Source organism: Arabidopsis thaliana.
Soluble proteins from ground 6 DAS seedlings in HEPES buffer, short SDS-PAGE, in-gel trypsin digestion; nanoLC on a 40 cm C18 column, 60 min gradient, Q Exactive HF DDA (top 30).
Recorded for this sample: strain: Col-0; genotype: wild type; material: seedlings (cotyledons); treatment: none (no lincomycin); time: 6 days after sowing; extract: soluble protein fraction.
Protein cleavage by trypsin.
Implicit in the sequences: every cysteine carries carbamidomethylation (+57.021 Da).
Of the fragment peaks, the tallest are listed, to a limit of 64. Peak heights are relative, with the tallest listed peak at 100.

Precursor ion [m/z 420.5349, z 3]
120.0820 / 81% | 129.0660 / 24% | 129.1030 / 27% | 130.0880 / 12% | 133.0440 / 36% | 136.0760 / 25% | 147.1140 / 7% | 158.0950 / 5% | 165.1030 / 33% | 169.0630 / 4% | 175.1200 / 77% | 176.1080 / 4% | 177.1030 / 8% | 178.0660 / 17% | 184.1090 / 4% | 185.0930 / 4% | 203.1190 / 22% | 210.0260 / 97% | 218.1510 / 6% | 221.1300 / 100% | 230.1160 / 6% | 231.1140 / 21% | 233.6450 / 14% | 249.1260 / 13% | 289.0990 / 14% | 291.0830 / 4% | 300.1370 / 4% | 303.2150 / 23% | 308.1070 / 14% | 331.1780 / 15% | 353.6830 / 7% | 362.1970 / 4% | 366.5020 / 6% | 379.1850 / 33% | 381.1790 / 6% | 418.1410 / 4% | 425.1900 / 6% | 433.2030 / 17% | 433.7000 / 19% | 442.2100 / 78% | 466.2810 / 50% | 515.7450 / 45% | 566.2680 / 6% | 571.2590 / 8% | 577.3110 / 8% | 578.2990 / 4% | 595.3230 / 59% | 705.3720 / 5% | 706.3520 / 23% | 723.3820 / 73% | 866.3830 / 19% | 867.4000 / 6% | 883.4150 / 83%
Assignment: GATFCQEYKR
Match confidence: 99%
Mods: only the fixed ones | Formula: C54H82N16O17S | Calculated mass: 1258.5765 Da | Precursor error: +5.1 ppm | Share of listed intensity explained: 74% | Bond coverage: 8 of 9 | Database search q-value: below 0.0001 | Measured neutral mass: 1258.583 Da
Peaks accounted for:
y(1) +R 175.1200
y(2) +K 303.2150
y(3) +Y 466.2810
y(3)++ 233.6450
y(4) +E 595.3230
y(5) +Q 723.3820
y(5)++ 362.1970
y(6) +C 883.4150
y(6)++ 442.2100
y(7)++ +F 515.7450
y(8)++ +T 566.2680
b(2) +GA 129.0660
b(3) +T 230.1160
y(1)-NH3 158.0950
y(4)-H2O 577.3110
y(4)-NH3 578.2990
y(5)-H2O 705.3720
y(5)-NH3 706.3520
y(5)-NH3++ 353.6830
y(6)-NH3 866.3830
y(6)-H2O++ 433.2030
y(6)-NH3++ 433.7000
int TF-CO 221.1300
int TF-H2O 231.1140
int TF 249.1260
int CQ 289.0990
int FC 308.1070
int CQE 418.1410
imm. F 120.0820
imm. C(cam) 133.0440
imm. Y 136.0760